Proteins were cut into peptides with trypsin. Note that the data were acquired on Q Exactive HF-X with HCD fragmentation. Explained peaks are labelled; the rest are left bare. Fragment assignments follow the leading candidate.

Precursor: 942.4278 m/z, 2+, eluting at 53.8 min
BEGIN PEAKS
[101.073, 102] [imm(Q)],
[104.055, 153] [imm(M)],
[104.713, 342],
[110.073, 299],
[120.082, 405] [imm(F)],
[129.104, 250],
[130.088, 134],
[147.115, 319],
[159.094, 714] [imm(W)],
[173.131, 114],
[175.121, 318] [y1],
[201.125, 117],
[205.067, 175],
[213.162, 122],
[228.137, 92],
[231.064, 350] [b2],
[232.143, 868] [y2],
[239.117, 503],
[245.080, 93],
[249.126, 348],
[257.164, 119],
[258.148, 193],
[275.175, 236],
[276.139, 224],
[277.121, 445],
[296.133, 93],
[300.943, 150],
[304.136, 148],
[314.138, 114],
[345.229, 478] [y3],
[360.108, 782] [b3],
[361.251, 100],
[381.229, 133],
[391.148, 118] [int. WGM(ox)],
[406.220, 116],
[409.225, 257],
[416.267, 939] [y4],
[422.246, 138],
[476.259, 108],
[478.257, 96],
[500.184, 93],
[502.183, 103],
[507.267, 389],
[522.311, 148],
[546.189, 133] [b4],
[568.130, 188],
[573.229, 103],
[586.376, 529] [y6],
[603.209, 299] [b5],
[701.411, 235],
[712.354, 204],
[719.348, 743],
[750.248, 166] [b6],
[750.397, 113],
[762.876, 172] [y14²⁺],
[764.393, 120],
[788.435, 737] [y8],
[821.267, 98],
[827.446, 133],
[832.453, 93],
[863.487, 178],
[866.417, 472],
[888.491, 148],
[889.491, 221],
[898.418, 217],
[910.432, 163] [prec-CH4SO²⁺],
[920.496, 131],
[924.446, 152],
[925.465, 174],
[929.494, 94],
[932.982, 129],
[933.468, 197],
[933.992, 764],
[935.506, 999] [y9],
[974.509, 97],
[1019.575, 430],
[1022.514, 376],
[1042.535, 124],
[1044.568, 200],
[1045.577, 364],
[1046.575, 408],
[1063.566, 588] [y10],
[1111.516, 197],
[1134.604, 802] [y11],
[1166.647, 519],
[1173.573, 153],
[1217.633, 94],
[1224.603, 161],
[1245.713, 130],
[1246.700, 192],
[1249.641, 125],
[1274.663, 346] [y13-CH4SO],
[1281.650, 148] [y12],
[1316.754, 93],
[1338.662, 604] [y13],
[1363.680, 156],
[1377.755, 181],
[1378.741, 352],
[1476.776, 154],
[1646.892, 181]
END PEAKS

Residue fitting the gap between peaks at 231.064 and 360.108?
The residue mass of glutamate (E) is 129.043, which matches the gap of 129.044.

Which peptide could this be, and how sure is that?
DDEWGM(ox)AQFSDGIALGR 99%
Likely also present: HTGILNNLGVFPDTMQK (2+, m/z 943.00): y1 = 147.12 | b2 = 239.12 | y2 = 275.18 | b4 = 409.23 | y4 = 507.27 | b5 = 522.31 | y6 = 719.35 | b7 = 750.40 | b8 = 863.49 | y7 = 866.42 | b10 = 1019.58 | y9 = 1022.51 | b11 = 1166.65 | y11 = 1249.64 | y12 = 1363.68 | y13 = 1476.78